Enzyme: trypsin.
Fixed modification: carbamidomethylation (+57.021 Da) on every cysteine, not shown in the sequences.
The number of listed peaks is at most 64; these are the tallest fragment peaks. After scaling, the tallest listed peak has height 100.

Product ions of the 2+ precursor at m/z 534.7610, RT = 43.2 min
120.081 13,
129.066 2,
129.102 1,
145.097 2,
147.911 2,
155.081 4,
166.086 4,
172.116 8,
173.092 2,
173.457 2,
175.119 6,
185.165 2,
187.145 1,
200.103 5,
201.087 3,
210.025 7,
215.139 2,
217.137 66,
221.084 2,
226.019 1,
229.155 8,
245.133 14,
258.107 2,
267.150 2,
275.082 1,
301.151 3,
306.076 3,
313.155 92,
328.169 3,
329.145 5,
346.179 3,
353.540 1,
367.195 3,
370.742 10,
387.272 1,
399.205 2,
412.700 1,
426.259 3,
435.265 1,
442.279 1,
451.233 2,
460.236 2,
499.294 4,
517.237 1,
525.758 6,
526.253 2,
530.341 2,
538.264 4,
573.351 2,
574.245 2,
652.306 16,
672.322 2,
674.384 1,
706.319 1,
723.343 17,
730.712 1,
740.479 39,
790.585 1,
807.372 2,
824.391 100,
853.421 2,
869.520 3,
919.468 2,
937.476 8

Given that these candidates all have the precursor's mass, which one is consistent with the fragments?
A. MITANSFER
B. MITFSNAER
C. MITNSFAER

Answer: A

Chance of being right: 99%
Peak identities:
Imm-F	120.081
int(TA-28)	145.097
int(TA-18)	155.081
int(TA)	173.092
y1	175.119
int(IT-28)	187.145
int(IT)	215.139
a2	217.137
b2	245.133
b3-18	328.169
b3	346.179
b4-18	399.205
y7(2+)	412.700
y3	451.233
y8-18(2+)	460.236
prec-18(2+)	525.758
prec-17(2+)	526.253
y4	538.264
y5	652.306
y6-17	706.319
y6	723.343
y7-17	807.372
y7	824.391
y8-18	919.468
y8	937.476